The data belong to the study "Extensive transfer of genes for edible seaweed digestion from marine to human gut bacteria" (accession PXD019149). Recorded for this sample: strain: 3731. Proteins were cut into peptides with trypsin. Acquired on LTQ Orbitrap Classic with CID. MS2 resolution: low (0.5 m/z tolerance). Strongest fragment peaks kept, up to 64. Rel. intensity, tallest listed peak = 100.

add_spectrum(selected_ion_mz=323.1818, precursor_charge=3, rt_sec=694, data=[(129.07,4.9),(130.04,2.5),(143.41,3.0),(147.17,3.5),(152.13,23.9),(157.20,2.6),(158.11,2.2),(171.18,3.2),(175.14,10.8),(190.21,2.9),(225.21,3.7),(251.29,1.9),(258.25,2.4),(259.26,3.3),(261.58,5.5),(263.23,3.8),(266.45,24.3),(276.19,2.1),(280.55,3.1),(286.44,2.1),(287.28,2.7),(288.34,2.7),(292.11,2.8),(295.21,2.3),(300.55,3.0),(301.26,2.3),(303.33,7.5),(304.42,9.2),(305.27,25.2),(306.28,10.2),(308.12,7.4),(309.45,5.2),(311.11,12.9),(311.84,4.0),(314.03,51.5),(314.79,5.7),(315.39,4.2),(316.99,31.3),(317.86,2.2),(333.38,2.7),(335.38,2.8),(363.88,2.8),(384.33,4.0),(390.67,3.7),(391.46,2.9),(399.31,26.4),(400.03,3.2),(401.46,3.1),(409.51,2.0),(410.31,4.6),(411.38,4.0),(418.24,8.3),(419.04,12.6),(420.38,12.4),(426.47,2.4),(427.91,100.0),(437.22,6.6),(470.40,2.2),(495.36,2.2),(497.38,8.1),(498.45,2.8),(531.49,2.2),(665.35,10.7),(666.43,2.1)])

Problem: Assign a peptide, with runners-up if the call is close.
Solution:
1. LGHEIDRK - near certain

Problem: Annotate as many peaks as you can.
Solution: 147.17 -> y1, 152.13 -> y2²⁺, 171.18 -> b2, 266.45 -> y4²⁺ or y6³⁺, 308.12 -> b3, 316.99 -> precursor-H2O³⁺, 399.31 -> y6²⁺, 418.24 -> y3, 427.91 -> y7²⁺, 437.22 -> b4, 665.35 -> b6, 666.43 -> b6 13C

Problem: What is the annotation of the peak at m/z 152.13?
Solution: For m/z 152.13, the assignment is y2²⁺: the last 2 residues (RK), charge 2+.